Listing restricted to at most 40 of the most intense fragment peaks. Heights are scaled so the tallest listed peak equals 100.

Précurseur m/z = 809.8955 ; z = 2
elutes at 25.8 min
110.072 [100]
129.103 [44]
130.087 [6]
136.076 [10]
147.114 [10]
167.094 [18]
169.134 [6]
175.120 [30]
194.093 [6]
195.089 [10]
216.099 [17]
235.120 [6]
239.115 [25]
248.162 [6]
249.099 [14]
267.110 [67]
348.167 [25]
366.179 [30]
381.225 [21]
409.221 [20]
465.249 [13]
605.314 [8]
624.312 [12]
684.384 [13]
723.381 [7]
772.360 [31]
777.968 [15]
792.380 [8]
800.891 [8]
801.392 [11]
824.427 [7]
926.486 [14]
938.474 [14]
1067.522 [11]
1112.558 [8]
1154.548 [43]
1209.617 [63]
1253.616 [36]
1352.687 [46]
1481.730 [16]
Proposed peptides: {"HEVVSENTVGSFSAR": "near certain, 99%"}
Modified residues: none; Error: +1.1 ppm; Backbone bonds with an ion: 10 of 14; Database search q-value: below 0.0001
Marked peaks: 110.072 [imm(H)]; 267.110 [b2]; 1352.687 [y13]; 1154.548 [y11]; 1253.616 [y12]; 175.120 [y1]; 366.179 [b3]; 348.167 [b3-H2O]; 239.115 [a2]; 216.099 [NT internal]; 1481.730 [y14]; 938.474 [y9]; 249.099 [b2-H2O]; 465.249 [b4]; 624.312 [y6]; 801.392 [p-NH3++]; 1067.522 [y10]; 800.891 [p-H2O++]; 824.427 [y8]; 723.381 [y7]

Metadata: Proteins were subjected to digestion with trypsin. Fragment ions were generated by HCD.